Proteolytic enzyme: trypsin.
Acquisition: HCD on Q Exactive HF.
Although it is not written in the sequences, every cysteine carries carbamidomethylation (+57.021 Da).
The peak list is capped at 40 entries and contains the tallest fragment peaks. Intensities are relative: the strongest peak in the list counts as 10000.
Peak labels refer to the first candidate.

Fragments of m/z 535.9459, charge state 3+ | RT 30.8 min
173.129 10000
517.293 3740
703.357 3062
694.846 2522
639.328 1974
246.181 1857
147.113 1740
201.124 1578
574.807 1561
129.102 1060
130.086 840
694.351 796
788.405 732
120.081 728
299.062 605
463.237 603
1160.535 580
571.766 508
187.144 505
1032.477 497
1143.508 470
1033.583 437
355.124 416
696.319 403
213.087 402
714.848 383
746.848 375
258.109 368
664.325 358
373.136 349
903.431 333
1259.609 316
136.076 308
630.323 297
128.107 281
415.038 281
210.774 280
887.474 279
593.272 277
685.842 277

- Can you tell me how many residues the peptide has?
  The peptide has 13 residues.

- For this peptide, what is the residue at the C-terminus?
  Lysine, i.e. K.

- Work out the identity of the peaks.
  - F immonium, 120.081
- y1-H2O, 129.102
- y1-NH3, 130.086
- y1, 147.113
- a2, 173.129
- b2, 201.124
- y2, 246.181
- QE internal, 258.109
- QEN(+0.98)-H2O internal, 355.124
- QEN(+0.98) internal, 373.136
- y8²⁺, 517.293
- y9²⁺, 574.807
- y10-H2O²⁺, 630.323
- y10²⁺, 639.328
- y11-H2O²⁺, 694.351
- y11-NH3²⁺, 694.846
- y11²⁺, 703.357
- y8, 1033.583

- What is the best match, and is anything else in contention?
  1. SLQEN(+0.98)QRVQFEVK (high, 99%)

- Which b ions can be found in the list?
  b2.